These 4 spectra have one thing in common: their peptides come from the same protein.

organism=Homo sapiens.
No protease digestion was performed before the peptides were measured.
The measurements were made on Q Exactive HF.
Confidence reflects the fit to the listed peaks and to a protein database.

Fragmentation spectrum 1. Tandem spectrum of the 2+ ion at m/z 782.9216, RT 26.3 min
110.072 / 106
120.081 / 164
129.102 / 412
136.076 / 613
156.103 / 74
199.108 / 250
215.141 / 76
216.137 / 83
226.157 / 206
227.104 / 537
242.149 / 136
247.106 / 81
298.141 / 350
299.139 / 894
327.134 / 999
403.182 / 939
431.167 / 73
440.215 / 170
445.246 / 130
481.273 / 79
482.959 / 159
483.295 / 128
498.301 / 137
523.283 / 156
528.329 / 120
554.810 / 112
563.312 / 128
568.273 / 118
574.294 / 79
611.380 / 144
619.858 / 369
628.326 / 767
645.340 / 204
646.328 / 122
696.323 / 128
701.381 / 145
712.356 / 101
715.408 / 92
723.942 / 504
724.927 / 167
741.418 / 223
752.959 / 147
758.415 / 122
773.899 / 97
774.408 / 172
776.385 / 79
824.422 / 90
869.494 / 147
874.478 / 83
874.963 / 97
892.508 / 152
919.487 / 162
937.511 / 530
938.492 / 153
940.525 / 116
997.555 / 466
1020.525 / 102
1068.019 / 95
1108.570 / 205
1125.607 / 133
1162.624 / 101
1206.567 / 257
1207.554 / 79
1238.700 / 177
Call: YYLQGAKIPKPEAS
Conf.: secure, 99%
Fragment assignments:
136.076	imm Y
199.108	PE-CO internal
226.157	PK internal
227.104	PE internal
242.149	LQ internal
298.141	PEA internal
299.139	a2
327.134	b2
403.182	y4
440.215	b3
523.283	PKPEA internal
554.810	y11-NH3++
563.312	y11++
568.273	b4
619.858	y12++
628.326	y6
696.323	b6
701.381	y13++
741.418	y7
773.899	p-H2O++
774.408	p-NH3++
824.422	b7
869.494	y8
919.487	b8-H2O
937.511	b8
940.525	y9
997.555	y10
1108.570	y11-NH3
1125.607	y11
1162.624	b10
1238.700	y12

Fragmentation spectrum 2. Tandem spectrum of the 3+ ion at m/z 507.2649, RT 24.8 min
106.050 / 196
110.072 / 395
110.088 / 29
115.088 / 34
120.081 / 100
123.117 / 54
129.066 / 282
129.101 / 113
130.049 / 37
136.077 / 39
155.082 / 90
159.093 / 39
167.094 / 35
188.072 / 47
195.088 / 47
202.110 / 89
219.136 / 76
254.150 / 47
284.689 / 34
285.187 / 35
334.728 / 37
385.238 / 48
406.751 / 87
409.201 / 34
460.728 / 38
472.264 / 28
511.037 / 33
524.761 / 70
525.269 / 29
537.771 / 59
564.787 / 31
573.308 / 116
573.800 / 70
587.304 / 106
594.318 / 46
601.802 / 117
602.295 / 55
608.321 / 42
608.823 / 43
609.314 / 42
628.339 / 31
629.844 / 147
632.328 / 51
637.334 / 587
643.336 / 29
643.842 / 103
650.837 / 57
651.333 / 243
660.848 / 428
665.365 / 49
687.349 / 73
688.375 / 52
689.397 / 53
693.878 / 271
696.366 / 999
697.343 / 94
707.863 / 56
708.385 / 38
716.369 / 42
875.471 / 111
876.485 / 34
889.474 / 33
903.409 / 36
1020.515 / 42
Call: GAAGSRMNFRPGVLS
Conf.: secure, 99%
Fragment assignments:
106.050	y1
120.081	imm F
129.066	b2
155.082	PG internal
219.136	y2
254.150	PGV internal
472.264	y5
524.761	b10++
525.269	b10++ iso1
564.787	b11-NH3++
601.802	b12++
602.295	b12++ iso1
632.328	y11++
651.333	b13++
660.848	y12++
687.349	y13-H2O++
696.366	y13++
707.863	b14++
889.474	y8
1020.515	y9

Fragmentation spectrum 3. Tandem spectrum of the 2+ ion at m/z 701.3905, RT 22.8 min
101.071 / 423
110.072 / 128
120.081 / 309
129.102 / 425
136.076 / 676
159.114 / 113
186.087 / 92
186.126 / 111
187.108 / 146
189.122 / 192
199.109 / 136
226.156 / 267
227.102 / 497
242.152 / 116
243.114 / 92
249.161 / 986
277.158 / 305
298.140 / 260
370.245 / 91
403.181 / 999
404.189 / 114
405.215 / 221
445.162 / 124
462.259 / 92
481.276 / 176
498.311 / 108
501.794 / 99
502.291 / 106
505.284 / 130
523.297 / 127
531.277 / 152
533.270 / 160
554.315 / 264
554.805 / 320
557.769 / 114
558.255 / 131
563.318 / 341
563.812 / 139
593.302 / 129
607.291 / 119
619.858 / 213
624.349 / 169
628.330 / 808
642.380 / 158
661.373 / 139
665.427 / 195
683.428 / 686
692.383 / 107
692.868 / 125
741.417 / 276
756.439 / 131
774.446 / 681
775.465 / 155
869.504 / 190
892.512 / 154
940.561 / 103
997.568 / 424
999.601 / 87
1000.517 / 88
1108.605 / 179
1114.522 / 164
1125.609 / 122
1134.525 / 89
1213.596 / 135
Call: YLQGAKIPKPEAS
Conf.: secure, 99%
Fragment assignments:
101.071	imm Q
136.076	imm Y
186.087	QG internal
199.109	PE-CO internal
226.156	PK internal
227.102	PE internal
242.152	LQ internal
249.161	a2
277.158	b2
298.140	PEA internal
370.245	GAKI internal
403.181	y4
404.189	y4 iso1
405.215	b3
462.259	y9-NH3++
505.284	a5
531.277	y5
533.270	b5
554.315	y11-H2O++
554.805	y11-NH3++
563.318	y11++
563.812	y11++ iso1
619.858	y12++
628.330	y6
661.373	b6
692.383	p-H2O++
692.868	p-NH3++
741.417	y7
756.439	b7-H2O
774.446	b7
869.504	y8
940.561	y9
997.568	y10
999.601	b9
1108.605	y11-NH3
1125.609	y11

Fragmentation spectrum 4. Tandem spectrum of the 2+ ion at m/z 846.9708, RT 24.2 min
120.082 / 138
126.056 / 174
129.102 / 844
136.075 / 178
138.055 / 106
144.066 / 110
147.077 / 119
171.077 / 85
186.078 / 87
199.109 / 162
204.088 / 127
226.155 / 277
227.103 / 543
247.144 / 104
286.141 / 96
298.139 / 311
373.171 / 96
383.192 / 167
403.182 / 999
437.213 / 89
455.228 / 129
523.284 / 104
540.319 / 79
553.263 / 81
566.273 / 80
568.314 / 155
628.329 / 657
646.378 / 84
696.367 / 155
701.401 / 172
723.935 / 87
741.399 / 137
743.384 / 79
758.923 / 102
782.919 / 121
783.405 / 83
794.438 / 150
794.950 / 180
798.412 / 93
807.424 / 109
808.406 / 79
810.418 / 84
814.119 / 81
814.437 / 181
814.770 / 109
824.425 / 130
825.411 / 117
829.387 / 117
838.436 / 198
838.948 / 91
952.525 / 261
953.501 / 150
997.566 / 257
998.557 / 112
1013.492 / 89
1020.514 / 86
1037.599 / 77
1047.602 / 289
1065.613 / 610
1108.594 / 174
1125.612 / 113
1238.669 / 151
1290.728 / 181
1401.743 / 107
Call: KYYLQGAKIPKPEAS
Conf.: secure, 99%
Fragment assignments:
136.075	imm Y
199.109	PE-CO internal
226.155	PK internal
227.103	PE internal
298.139	PEA internal
403.182	y4
437.213	b3-H2O
455.228	b3
523.284	PKPEA internal
540.319	a4
568.314	b4
628.329	y6
696.367	b5
701.401	y13++
741.399	y7
758.923	b13++
782.919	y14++
794.438	b14++
794.950	b14++ iso1
807.424	b7-NH3
824.425	b7
838.436	p-NH3++
838.948	p-NH3++ iso1
952.525	b8
997.566	y10
998.557	y10 iso1
1037.599	a9
1047.602	b9-H2O
1065.613	b9
1108.594	y11-NH3
1125.612	y11
1238.669	y12
1290.728	b11
1401.743	y13

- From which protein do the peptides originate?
  Inter-alpha-trypsin inhibitor heavy chain H4 (ITIH4, Q14624).

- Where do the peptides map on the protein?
  KYYLQGAKIPKPEAS (626-640), YYLQGAKIPKPEAS (627-640), YLQGAKIPKPEAS (628-640), GAAGSRMNFRPGVLS (652-666).

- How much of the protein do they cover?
  30 out of 930 residues (3%).